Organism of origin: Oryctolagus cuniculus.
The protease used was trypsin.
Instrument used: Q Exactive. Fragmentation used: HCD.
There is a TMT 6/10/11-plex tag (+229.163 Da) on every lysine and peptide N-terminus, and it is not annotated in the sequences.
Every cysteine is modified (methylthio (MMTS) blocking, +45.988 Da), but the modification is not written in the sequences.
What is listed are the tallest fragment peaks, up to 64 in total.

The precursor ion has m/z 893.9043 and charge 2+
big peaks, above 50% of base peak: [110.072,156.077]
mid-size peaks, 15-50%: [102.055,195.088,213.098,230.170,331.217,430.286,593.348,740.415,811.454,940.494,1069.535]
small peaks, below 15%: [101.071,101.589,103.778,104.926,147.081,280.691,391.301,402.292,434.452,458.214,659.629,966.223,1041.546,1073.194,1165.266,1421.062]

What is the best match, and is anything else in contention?
TVYFAEEVQCEGH (0.99)

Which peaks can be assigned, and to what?
imm(Q) = 101.07, imm(E) = 102.06, imm(H) = 110.07, y(1) = 156.08, y(2)-18 = 195.09, y(2) = 213.10, whole tag = 230.17, b(1) = 331.22, a(2) = 402.29, b(2) = 430.29, b(3) = 593.35, b(4) = 740.42, b(5) = 811.45, b(6) = 940.49, a(7) = 1041.55, b(7) = 1069.54

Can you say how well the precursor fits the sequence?
The calculated m/z equals 893.9025; accordingly, the error equals +2.0 ppm.

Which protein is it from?
Cysteine and glycine-rich protein 1 (CSRP1, G1SZ00), residues 59 to 71.

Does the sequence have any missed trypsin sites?
None were missed.

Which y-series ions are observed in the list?
y1 and y2.